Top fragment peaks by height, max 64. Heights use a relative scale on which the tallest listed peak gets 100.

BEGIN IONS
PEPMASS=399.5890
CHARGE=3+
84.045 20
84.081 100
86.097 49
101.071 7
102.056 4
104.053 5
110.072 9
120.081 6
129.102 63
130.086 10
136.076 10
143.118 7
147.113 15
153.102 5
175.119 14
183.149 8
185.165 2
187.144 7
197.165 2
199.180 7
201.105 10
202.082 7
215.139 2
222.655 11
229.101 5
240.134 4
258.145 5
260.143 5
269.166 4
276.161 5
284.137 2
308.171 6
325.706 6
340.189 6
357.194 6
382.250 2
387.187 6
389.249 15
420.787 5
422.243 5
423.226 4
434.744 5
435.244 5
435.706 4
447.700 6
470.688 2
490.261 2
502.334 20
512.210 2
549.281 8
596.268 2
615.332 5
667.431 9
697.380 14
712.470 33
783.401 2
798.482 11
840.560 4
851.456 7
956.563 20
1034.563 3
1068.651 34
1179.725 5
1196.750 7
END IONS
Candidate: KPMKPILITR
Confidence: firm
Modified residues: none | Elemental formula: C55H101N15O12S | Mass error: -1.9 ppm | Intensity explained: 44% | Cleavages seen: 7 of 9 | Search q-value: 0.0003 | Source protein: Immunoglobulin-binding protein 1 (NEMVEDRAFT_v1g238312, A7RHJ2) | Organism: Nematostella vectensis | Neutral mass: 1195.745 Da
Peak annotations: 175.119: y1 | 276.161: y2 | 389.249: y3 | 502.334: y4 | 712.470: y6 | 840.560: y7 | 420.787: y7++ | 1068.651: y9 | 357.194: b3 | 1196.750: precursor | 84.081: immonium K-NH3 | 86.097: immonium L/I | 104.053: immonium M

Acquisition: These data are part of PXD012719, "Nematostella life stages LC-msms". The sample material stems from Nematostella vectensis. Digest: trypsin. The peptides were measured on Q Exactive. Fragment m/z values are singly charged equivalents where a charge could be assigned, and as recorded otherwise.